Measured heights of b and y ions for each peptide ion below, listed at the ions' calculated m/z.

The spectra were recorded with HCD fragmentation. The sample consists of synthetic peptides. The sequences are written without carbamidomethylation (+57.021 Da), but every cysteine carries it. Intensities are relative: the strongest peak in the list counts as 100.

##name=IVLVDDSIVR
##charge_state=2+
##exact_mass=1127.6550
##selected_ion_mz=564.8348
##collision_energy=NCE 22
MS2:
175.119: 3 y1
213.160: 93 b2
274.187: 2 y2
326.244: 29 b3
425.312: 9 b4
458.759: 30 y8++
474.303: 3 y4
508.293: 6 y9++
540.339: 2 b5
589.330: 6 y5
704.357: 40 y6
803.426: 38 y7
916.510: 100 y8
1015.578: 5 y9

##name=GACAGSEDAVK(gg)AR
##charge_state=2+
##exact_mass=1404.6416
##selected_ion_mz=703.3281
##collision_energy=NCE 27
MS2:
129.066: 4 b2
175.119: 8 y1
246.156: 15 y2
289.096: 44 b3
360.134: 14 b4
417.155: 6 b5
488.294: 26 y3
504.187: 5 b6
559.283: 4 y10++
587.362: 12 y4
639.299: 47 y11++
658.399: 13 y5
674.817: 4 y12++
748.257: 5 b8
773.426: 23 y6
819.294: 4 b9
902.469: 25 y7
918.362: 7 b10
989.501: 33 y8
1046.522: 100 y9
1117.560: 53 y10
1160.500: 4 b11

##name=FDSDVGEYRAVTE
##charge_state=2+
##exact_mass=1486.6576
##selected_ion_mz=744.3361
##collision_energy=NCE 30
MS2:
148.060: 13 y1
249.108: 48 y2
263.103: 57 b2
350.135: 12 b3
465.162: 38 b4
535.233: 2 b9++
564.230: 7 b5
570.751: 4 b10++
575.315: 9 y5
621.251: 1 b6
738.378: 28 y6
867.421: 12 y7
924.442: 100 y8
1023.511: 22 y9
1069.458: 2 b9
1138.537: 11 y10
1140.496: 6 b10
1225.570: 19 y11
1239.564: 12 b11
1340.612: 8 b12

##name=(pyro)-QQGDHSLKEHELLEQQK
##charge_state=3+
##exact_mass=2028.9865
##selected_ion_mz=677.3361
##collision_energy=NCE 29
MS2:
147.113: 42 y1
240.098: 26 b2
275.171: 23 y2
297.119: 5 b3
403.230: 19 y3
412.146: 6 b4
503.733: 7 b9++
512.775: 62 y8++
532.273: 32 y4
549.205: 37 b5
572.263: 96 b10++
577.296: 16 y9++
636.237: 24 b6
636.784: 100 b11++
641.344: 24 y10++
645.357: 54 y5
693.326: 82 b12++
697.886: 14 y11++
741.402: 61 y12++
749.321: 20 b7
749.868: 63 b13++
758.441: 72 y6
809.931: 20 y13++
814.389: 80 b14++
867.444: 4 y14++
877.416: 15 b8
878.418: 66 b15++
887.483: 59 y7
895.955: 10 y15++
942.448: 26 b16++
1006.459: 9 b9
1024.542: 13 y8
1153.585: 4 y9
1385.644: 4 b12